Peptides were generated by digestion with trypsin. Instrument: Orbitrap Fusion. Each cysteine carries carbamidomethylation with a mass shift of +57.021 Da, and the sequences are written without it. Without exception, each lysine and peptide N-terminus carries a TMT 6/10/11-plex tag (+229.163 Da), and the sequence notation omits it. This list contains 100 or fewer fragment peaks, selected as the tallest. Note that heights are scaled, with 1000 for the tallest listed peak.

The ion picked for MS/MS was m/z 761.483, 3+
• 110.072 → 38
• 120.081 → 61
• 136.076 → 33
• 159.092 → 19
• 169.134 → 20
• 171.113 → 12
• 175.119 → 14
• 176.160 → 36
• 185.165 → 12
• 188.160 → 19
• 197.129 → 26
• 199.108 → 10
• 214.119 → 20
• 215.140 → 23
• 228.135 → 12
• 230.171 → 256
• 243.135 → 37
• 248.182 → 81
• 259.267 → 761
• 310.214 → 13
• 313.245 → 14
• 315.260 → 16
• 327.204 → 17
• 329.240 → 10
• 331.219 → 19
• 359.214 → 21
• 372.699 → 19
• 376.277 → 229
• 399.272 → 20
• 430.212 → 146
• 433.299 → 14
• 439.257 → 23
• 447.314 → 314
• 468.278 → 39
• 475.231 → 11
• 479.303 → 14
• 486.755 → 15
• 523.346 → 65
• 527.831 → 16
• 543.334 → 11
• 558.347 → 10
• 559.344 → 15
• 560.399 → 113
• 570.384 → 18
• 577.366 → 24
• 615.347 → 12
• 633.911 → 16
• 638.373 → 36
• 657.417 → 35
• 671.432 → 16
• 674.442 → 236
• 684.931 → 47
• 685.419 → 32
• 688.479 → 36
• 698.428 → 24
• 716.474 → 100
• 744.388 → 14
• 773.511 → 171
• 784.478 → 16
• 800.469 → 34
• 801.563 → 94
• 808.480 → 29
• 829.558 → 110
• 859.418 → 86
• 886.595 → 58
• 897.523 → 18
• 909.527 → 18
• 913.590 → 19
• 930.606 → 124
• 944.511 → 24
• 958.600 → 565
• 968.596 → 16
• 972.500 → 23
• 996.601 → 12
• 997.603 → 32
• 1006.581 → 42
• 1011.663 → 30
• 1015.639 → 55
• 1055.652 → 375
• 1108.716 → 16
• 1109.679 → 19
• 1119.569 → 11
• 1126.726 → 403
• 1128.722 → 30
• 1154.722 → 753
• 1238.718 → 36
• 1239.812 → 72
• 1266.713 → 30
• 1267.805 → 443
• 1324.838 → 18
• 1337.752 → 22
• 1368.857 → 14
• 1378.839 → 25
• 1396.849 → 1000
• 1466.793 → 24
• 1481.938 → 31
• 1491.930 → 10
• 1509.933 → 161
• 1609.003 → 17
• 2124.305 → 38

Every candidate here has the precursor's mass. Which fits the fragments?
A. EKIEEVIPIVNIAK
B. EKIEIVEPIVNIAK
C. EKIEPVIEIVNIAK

C, EKIEPVIEIVNIAK.

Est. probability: 0.99
Peak labels: 169.13 int. PV-CO, 197.13 int. PV, 214.12 int. VN, 215.14 int. IE-CO, 228.14 int. NI, 230.17 tag ion, 243.14 int. IE, 310.21 int. PVI, 327.20 int. IVN, 331.22 a1, 359.21 b1, 376.28 y1, 439.26 int. IEPV, 447.31 y2, 560.40 y3, 657.42 y4-NH3, 674.44 y4, 688.48 a2, 716.47 b2, 773.51 y5, 801.56 a3, 829.56 b3, 886.60 y6, 930.61 a4, 958.60 b4, 1015.64 y7, 1055.65 b5, 1126.73 a6, 1128.72 y8, 1154.72 b6, 1239.81 a7, 1267.81 b7, 1324.84 y10, 1368.86 a8, 1378.84 b8-H2O, 1396.85 b8, 1481.94 a9, 1491.93 b9-H2O, 1509.93 b9, 1609.00 b10